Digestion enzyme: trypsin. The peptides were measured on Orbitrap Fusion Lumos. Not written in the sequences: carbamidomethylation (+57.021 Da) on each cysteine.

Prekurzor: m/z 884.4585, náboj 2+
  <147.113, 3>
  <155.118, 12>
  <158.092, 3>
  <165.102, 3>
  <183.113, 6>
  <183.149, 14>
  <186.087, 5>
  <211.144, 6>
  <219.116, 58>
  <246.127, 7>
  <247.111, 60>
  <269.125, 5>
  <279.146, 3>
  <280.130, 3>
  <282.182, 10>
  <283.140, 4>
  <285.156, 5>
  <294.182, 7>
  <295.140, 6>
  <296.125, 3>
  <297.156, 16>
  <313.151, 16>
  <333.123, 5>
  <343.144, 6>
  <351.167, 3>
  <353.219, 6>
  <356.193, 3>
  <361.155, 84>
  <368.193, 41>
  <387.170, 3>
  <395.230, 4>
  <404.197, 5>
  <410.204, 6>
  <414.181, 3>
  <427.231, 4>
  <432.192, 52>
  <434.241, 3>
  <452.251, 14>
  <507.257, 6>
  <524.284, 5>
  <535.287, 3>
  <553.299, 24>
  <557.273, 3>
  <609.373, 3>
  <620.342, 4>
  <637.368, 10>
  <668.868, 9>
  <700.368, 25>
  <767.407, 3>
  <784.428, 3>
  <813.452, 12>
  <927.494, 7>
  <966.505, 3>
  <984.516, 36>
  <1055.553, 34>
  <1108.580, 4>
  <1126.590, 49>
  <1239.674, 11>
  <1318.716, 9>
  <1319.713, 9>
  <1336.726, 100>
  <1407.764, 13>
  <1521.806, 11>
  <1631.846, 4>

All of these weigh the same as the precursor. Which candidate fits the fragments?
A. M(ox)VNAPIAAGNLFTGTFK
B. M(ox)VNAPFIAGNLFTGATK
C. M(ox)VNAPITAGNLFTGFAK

M(ox)VNAPIAAGNLFTGTFK, choice A.

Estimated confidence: 0.99
Peaks accounted for: [(147.113, "y1"), (158.092, "int NA-28"), (183.113, "b2-64"), (183.149, "int PI-28"), (186.087, "int NA"), (211.144, "int PI"), (219.116, "a2"), (247.111, "b2"), (282.182, "int API"), (283.140, "int NAP"), (285.156, "int VNA"), (294.182, "y2"), (297.156, "b3-64"), (343.144, "b3-18"), (353.219, "int APIA"), (356.193, "int AGNL"), (361.155, "b3"), (368.193, "b4-64"), (395.230, "y3"), (404.197, "a4"), (414.181, "b4-18"), (432.192, "b4"), (434.241, "y4-18"), (452.251, "y4"), (524.284, "int PIAAGN"), (535.287, "y5-18"), (553.299, "y5"), (620.342, "y12^2"), (668.868, "y13^2"), (700.368, "y6"), (813.452, "y7"), (927.494, "y8"), (966.505, "y9-18"), (984.516, "y9"), (1055.553, "y10"), (1108.580, "y11-18"), (1126.590, "y11"), (1239.674, "y12"), (1318.716, "y13-18"), (1319.713, "y13-18 isotope"), (1336.726, "y13"), (1407.764, "y14"), (1521.806, "y15")]